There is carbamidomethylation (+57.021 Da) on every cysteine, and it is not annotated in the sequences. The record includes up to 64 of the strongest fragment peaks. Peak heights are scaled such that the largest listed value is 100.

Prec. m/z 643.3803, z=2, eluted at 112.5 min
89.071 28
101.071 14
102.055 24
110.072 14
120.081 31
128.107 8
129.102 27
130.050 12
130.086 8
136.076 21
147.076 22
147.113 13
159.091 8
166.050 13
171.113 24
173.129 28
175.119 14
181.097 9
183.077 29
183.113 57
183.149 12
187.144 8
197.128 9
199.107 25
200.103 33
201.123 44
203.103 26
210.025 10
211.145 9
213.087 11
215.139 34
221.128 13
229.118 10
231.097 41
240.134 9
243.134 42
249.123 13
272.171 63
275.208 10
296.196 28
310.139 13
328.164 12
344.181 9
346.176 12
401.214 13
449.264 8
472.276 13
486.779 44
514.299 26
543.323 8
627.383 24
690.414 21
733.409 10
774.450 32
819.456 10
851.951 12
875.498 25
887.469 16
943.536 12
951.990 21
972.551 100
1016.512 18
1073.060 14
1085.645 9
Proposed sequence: VTLPTFILEPR - 99%
Modifications: none
Elemental formula: C61H100N14O16
Precursor mass error: +1.5 ppm
Cleavages seen: 9 of 10
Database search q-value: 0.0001
Protein match: Oxysterol-binding protein (NEMVEDRAFT_v1g50345, A7SK18)
Measured neutral mass: 1284.746 Da
Peak identities:
immonium E 102.055
immonium F 120.081
PT-CO internal 171.113
a2+ 173.129
y1+ 175.119
PT-H2O internal 181.097
b2-H2O+ 183.113
LP-CO internal 183.149
TL-CO internal 187.144
TL-H2O internal 197.128
PT internal 199.107
b2+ 201.123
LP internal 211.145
TL internal 215.139
TF-CO internal 221.128
LE internal 243.134
TF internal 249.123
y2+ 272.171
b3-H2O+ 296.196
PTF-H2O internal 328.164
PTF internal 346.176
y3+ 401.214
y8++ 486.779
y4+ 514.299
y9++ 543.323
y5+ 627.383
y6+ 774.450
y7+ 875.498
y8+ 972.551
y9+ 1085.645

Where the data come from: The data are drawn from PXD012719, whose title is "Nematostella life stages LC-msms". Derived from Nematostella vectensis. Protease for the digest: trypsin. Fragmentation was carried out by HCD, with Q Exactive as the instrument.